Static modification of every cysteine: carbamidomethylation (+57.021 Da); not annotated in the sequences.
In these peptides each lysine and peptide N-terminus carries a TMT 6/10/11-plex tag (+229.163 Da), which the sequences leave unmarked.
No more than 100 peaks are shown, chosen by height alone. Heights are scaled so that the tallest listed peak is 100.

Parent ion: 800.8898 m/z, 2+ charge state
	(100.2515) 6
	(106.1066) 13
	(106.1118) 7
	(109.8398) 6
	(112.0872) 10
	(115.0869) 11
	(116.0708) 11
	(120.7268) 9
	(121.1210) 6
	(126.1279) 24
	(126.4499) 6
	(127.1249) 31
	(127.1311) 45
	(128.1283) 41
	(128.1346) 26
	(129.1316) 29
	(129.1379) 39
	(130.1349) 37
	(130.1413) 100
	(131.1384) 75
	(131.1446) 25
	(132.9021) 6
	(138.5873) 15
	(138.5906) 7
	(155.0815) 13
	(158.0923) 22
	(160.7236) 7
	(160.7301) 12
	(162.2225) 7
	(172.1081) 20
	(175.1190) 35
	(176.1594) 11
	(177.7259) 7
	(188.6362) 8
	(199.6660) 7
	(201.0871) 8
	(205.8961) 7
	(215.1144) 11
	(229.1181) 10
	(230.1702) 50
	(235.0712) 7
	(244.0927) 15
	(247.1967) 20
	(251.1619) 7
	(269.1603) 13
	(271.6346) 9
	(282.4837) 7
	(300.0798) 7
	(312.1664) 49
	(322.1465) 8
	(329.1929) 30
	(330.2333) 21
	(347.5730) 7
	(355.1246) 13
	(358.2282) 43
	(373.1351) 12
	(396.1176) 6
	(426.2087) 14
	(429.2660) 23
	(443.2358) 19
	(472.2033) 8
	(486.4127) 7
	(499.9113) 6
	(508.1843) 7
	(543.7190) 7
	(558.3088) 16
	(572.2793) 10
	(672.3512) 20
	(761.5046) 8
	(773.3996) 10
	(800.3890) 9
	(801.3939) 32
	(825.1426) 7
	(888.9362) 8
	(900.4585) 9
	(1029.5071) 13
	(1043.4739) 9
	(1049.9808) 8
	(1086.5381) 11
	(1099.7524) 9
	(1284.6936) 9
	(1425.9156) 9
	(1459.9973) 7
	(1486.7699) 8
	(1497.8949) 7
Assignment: QAENEVEENPGR
Probability correct: 99%
Elemental formula: C62[13C]4H106N19[15N]O26 | Calculated mass: 1599.7692 Da | Precursor mass error: -2.6 ppm | Explained intensity: 65% | Cleavages seen: 9 of 11 | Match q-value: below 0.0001 | Protein's organism: Drosophila melanogaster | Measured neutral mass: 1599.765 Da
Peak annotations:
130.1413,tag reporter
131.1384,tag reporter
230.1702,cleaved tag
312.1664,y3-NH3
127.1311,tag reporter
358.2282,b1
128.1283,tag reporter
129.1379,tag reporter
130.1349,tag reporter
175.1190,y1
127.1249,tag reporter
329.1929,y3
129.1316,tag reporter
128.1346,tag reporter
131.1446,tag reporter
126.1279,tag reporter
429.2660,b2
158.0923,y1-NH3
330.2333,a1
672.3512,b4
443.2358,y4
558.3088,b3
426.2087,y4-NH3
355.1246,ENE-H2O internal
1029.5071,b7
373.1351,ENE internal
215.1144,y2-NH3
112.0872,imm(R-NH3)
572.2793,y5
900.4585,b6
1043.4739,y9
472.2033,ENEV internal

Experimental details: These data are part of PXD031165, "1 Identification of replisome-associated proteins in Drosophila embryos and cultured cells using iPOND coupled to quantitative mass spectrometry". Sample origin: Drosophila melanogaster. Conditions of this sample: material: whole embryos; time: 3-5 h after egg laying (post-MZT); extract: iPOND streptavidin pull-down of EdU-labelled nascent chromatin; multiplexed conditions: EdU pulse and thymidine chase replicates. Digestion of the proteins employed trypsin. Tandem mass spectra were obtained by HCD.